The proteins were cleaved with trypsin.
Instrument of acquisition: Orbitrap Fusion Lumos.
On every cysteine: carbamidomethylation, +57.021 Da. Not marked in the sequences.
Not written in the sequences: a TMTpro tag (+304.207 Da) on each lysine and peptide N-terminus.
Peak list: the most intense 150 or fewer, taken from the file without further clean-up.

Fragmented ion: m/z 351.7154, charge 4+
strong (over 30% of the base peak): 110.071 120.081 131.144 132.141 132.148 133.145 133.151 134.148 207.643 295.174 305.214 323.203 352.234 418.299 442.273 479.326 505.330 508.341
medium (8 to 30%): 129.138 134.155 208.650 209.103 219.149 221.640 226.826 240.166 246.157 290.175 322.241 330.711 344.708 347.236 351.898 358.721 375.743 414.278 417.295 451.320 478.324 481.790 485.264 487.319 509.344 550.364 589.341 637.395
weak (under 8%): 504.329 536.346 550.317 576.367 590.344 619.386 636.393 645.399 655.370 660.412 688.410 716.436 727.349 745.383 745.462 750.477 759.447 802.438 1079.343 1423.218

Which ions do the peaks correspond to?
451.320: y(1)+ +K; 508.341: y(2)+ +G; 645.399: y(3)+ +H; 323.203: y(3)++; 716.436: y(4)+ +A; 358.721: y(4)++; 481.790: y(6)++ +FV; 442.273: b(1)+ +H; 221.640: b(1)++; 589.341: b(2)+ +F; 295.174: b(2)++; 688.410: b(3)+ +V; 344.708: b(3)++; 759.447: b(4)+ +A; 414.278: a(1)+; 660.412: a(3)+; 209.103: internal AH; 110.071: immonium H; 120.081: immonium F; 305.214: cleaved tag; 129.138: tag reporter; 131.144: tag reporter; 132.141: tag reporter; 132.148: tag reporter; 133.145: tag reporter; 133.151: tag reporter; 134.148: tag reporter; 134.155: tag reporter; 509.344: y(2)+ M+1; 590.344: b(2)+ M+1

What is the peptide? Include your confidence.
HFVAHGK
Match confidence: 0.99

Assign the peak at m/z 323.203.
m/z 323.203 is identified as y(3)++, representing the last 3 residues (HGK), charge 2+.

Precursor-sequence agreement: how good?
Compared with the calculated m/z (351.7155), the error amounts to -0.4 ppm.